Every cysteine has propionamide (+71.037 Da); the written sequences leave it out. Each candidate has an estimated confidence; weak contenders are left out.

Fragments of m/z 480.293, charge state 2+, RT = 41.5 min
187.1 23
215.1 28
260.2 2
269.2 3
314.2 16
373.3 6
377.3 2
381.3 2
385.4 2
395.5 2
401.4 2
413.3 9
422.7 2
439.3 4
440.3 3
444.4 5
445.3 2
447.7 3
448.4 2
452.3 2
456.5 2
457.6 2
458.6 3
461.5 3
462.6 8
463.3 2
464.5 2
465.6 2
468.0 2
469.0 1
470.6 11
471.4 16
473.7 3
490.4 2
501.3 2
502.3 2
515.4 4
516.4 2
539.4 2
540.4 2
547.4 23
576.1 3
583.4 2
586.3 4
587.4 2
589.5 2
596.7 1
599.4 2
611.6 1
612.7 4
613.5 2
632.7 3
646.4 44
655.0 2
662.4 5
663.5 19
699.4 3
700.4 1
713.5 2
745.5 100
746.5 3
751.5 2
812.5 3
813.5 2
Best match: TLVVGLTEK
Estimated confidence: 99%
Chemical formula: C43H78N10O14 | Matched intensity: 64% | Residues whose order the peaks leave open: T1-L2, T7-K9
Assigned peaks:
187.1 23 a2
215.1 28 b2
260.2 2 ?
269.2 3 ?
314.2 16 b3
373.3 6 y7^2+
377.3 2 y3
381.3 2 ?
385.4 2 ?
395.5 2 ?
401.4 2 ?
413.3 9 b4
422.7 2 ?
439.3 4 ?
440.3 3 ?
444.4 5 ?
445.3 2 ?
447.7 3 ?
448.4 2 ?
452.3 2 ?
456.5 2 ?
457.6 2 ?
458.6 3 ?
461.5 3 ?
462.6 8 ?
463.3 2 ?
464.5 2 ?
465.6 2 ?
468.0 2 ?
469.0 1 ?
470.6 11 ?
471.4 16 precursor-18^2+
473.7 3 ?
490.4 2 y4
501.3 2 ?
502.3 2 ?
515.4 4 ?
516.4 2 ?
539.4 2 ?
540.4 2 ?
547.4 23 y5
576.1 3 ?
583.4 2 ?
586.3 4 ?
587.4 2 ?
589.5 2 ?
596.7 1 ?
599.4 2 ?
611.6 1 ?
612.7 4 ?
613.5 2 ?
632.7 3 ?
646.4 44 y6
655.0 2 ?
662.4 5 ?
663.5 19 ?
699.4 3 ?
700.4 1 ?
713.5 2 ?
745.5 100 y7
746.5 3 y7 isotope
751.5 2 ?
812.5 3 ?
813.5 2 ?

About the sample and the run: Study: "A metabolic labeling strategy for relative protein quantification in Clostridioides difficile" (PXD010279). Sample origin: Clostridioides difficile 630. The study establishes 15N metabolic labeling for relative protein quantification in Clostridioides difficile 630Δerm. Cytosolic proteomes of cells grown in complex medium (BHI) and two minimal media (CDMM, CDCM), harvested in late exponential and early stationary phase in biological triplicates, were spiked with a 15N-labelled heavy standard and compared with label-free quantification (NSAF, LFQ). Enzyme used for proteolysis: trypsin. Fragmentation by CID; spectra measured on LTQ Orbitrap Velos. Fragment tolerance: 0.5 m/z.